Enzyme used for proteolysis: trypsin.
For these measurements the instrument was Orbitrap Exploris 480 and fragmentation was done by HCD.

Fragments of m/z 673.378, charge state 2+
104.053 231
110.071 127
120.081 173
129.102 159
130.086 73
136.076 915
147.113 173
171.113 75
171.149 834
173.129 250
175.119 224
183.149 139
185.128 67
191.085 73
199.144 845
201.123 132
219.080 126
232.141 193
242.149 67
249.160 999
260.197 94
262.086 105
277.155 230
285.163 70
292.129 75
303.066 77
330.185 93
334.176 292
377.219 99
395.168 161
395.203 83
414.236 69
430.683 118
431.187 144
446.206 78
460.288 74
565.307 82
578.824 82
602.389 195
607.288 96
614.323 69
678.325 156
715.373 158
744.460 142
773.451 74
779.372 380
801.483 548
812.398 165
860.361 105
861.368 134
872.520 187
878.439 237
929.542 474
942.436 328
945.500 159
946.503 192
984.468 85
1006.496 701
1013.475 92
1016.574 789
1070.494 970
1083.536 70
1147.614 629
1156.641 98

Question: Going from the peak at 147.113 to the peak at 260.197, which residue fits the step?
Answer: A gap of 113.084 fits leucine or isoleucine (L/I), residue mass 113.084.

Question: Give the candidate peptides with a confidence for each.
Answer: VVMSGAGAAGTAILK
Confidence: 99%
Competing matches: none close

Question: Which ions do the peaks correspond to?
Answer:
147.113 → y1 +K
260.197 → y2 +L
602.389 → y6
744.460 → y8 +AA
801.483 → y9 +G
872.520 → y10 +A
929.542 → y11 +G
1016.574 → y12 +S
1147.614 → y13 +M
199.144 → b2 +VV
330.185 → b3 +M
129.102 → y1-H2O
130.086 → y1-NH3
565.307 → y13-H2O^2
171.149 → a2
104.053 → Imm-M
Probably co-isolated: YIGAYTALM[Oxidation]DGR, 2+, precursor 673.83. Ions: y1 175.119, y2 232.141, b2 277.155, b3 334.176, y5 607.288, y6 678.325, y7 779.372, y8 942.436, y9 1013.475, y10 1070.494